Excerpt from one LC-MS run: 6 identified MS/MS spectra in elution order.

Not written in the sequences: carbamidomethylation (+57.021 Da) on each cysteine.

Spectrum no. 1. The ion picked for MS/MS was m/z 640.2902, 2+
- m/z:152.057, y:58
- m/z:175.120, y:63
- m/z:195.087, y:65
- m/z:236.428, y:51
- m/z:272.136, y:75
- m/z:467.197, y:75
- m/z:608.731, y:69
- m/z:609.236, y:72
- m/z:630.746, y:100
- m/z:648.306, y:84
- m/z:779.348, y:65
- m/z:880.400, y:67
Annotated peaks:
- 175.120: y1 +R
- 648.306: y6
- 779.348: y7 +M
- 880.400: y8 +T
Call: VNGETMQNGSSR (0.90)
Formula: C48H82N18O21S; Mass error: +2.8 ppm; Observed mass: 1278.566 Da

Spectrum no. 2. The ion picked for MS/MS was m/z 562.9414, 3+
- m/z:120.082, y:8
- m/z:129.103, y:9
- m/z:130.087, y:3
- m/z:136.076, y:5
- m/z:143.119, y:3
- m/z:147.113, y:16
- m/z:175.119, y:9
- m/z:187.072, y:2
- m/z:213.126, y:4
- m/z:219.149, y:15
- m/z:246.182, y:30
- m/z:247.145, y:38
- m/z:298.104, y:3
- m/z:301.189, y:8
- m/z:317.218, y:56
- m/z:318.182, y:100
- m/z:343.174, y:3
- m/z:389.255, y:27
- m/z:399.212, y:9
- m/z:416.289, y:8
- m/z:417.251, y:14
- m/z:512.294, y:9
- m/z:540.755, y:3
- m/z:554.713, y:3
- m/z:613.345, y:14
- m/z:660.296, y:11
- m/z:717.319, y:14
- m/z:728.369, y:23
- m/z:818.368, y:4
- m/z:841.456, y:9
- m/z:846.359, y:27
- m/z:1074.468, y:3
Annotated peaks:
- 175.119: y1 +R
- 399.212: y3 +SH
- 512.294: y4 +L
- 613.345: y5 +T
- 728.369: y6 +D
- 841.456: y7 +I
- 343.174: b3 +RAD
- 660.296: b6 +STE
- 717.319: b7 +G
- 846.359: b8 +E
- 1074.468: b10 +ID
- 818.368: a8
Call: RADSTEGEIDTLSHR (0.99)
Formula: C67H111N23O28; Mass error: +3.2 ppm; Observed mass: 1685.802 Da

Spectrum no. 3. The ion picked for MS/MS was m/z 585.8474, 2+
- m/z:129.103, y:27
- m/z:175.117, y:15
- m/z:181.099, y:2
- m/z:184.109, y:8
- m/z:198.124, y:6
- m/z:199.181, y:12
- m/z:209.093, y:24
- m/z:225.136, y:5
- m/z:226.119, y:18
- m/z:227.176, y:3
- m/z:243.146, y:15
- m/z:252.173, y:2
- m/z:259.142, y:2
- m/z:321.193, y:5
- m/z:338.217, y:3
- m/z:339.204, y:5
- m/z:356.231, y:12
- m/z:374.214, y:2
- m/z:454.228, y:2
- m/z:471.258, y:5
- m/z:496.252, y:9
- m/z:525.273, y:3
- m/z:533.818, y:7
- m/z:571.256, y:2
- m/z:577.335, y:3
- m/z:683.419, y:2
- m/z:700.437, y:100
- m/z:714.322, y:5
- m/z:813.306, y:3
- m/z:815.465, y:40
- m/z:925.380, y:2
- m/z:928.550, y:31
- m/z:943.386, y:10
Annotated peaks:
- 175.117: y1 +R
- 700.437: y6
- 815.465: y7 +D
- 928.550: y8 +I
- 243.146: b2 +NK
- 356.231: b3 +I
- 471.258: b4 +D
- 225.136: b2-H2O
- 226.119: b2-NH3
- 338.217: b3-H2O
- 339.204: b3-NH3
- 454.228: b4-NH3
- 577.335: prec-NH3 2+
Call: NKIDPTLTLR (0.90)
Formula: C51H91N15O16; Mass error: +2.9 ppm; Observed mass: 1169.680 Da

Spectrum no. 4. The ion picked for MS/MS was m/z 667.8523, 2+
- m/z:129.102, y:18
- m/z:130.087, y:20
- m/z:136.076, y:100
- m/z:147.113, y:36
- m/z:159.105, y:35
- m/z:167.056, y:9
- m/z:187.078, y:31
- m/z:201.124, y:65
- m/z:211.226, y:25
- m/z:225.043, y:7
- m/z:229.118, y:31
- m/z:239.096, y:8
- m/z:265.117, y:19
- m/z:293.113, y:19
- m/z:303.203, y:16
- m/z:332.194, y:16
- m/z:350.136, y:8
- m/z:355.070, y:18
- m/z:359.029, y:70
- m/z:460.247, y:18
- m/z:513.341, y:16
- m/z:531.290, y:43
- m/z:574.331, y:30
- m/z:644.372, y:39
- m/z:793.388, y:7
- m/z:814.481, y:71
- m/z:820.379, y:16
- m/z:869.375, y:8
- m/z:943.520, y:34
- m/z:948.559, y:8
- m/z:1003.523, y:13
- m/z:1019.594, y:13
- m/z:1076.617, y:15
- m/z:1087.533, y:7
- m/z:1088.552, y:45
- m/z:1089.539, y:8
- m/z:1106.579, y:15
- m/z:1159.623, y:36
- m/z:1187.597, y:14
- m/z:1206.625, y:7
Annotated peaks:
- 147.113: y1 +K
- 332.194: y3 +NA
- 460.247: y4 +Q
- 531.290: y5 +A
- 644.372: y6 +L
- 814.481: y8 +GL
- 943.520: y9 +E
- 1106.579: y10 +Y
- 229.118: b2 +DL
- 1003.523: b9
- 129.102: y1-H2O
- 130.087: y1-NH3
- 201.124: a2
- 265.117: internal YE-CO
- 293.113: internal YE
- 350.136: internal YEG
- 136.076: immonium Y
Call: DLYEGLLAQNAK (0.99)
Formula: C59H95N15O20; Mass error: +1.7 ppm; Observed mass: 1333.690 Da

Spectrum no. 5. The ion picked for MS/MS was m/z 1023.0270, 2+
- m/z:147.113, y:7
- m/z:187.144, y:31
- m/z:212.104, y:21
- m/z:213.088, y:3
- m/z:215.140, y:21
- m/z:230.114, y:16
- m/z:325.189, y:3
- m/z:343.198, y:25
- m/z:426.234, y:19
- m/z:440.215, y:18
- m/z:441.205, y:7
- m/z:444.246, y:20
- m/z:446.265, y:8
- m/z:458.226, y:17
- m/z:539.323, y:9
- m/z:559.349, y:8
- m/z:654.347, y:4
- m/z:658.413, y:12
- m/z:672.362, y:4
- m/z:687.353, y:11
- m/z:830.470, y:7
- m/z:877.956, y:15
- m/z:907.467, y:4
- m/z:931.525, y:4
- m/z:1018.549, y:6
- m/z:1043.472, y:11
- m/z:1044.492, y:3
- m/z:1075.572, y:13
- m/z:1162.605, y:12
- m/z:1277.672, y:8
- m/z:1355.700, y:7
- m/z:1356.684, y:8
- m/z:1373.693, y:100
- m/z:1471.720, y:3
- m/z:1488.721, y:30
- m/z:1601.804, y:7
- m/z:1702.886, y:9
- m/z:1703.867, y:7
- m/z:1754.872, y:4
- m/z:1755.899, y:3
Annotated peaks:
- 147.113: y1 +K
- 446.265: y4 +DAL
- 559.349: y5 +L
- 658.413: y6 +V
- 830.470: y8 +GD
- 931.525: y9 +T
- 1018.549: y10 +S
- 1075.572: y11 +G
- 1162.605: y12 +S
- 1373.693: y14 +PN
- 687.353: y14 2+
- 1488.721: y15 +D
- 1601.804: y16 +L
- 1702.886: y17 +T
- 215.140: b2 +TI
- 343.198: b3 +Q
- 444.246: b4 +T
- 672.362: b6 +LD
- 1355.700: y14-H2O
- 1356.684: y14-NH3
- 1471.720: y15-NH3
- 907.467: y18-NH3 2+
- 325.189: b3-H2O
- 426.234: b4-H2O
- 539.323: b5-H2O
- 654.347: b6-H2O
- 187.144: a2
- 212.104: internal PN
- 213.088: internal DP
- 230.114: internal QT
- 440.215: internal LDPN
- 458.226: internal QTLD
Call: TIQTLDPNSGSTGDVLDALK (0.99)
Formula: C86H145N23O34; Mass error: +3.4 ppm; Observed mass: 2044.039 Da

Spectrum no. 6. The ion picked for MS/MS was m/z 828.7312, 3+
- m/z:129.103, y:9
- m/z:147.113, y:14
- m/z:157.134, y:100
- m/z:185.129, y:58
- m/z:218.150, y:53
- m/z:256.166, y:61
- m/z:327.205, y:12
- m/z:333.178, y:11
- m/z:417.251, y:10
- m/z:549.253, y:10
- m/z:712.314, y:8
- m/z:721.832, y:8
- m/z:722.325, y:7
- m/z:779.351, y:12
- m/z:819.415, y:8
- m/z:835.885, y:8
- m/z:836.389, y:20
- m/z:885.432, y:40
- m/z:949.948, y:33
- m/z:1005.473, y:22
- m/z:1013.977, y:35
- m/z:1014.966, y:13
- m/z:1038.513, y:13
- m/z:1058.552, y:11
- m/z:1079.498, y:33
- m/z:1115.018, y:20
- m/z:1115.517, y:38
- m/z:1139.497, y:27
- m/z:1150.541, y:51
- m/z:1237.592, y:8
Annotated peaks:
- 147.113: y1 +K
- 218.150: y2 +A
- 333.178: y3 +D
- 549.253: y5 +TD
- 712.314: y6 +Y
- 1139.497: y10
- 721.832: y12 2+ +RF
- 779.351: y13 2+ +D
- 835.885: y14 2+ +I
- 885.432: y15 2+ +V
- 949.948: y16 2+ +E
- 1013.977: y17 2+ +Q
- 1079.498: y18 2+ +M
- 1115.018: y19 2+ +A
- 1150.541: y20 2+ +A
- 185.129: b2 +AI
- 256.166: b3 +A
- 327.205: b4 +A
- 129.103: y1-H2O
- 1005.473: y17-NH3 2+
- 157.134: a2
- 1115.517: y19 2+ 13C
Call: AIAAMQEVIDRFPNSEYTDDAK (0.99)
Formula: C107H166N28O38S; Mass error: +3.2 ppm; Observed mass: 2483.172 Da

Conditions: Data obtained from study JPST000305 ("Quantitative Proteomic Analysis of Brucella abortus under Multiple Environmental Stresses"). Organism(s): Brucella abortus. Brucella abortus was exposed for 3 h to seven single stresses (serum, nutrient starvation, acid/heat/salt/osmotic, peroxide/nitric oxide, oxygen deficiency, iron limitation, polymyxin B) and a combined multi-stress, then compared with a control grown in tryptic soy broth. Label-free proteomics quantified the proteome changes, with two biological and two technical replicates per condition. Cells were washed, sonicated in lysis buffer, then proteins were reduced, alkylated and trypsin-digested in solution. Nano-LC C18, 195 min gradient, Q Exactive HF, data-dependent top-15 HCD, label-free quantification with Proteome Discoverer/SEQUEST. Conditions of this sample: strain: 104-M; material: cells. The enzyme used for digestion was trypsin.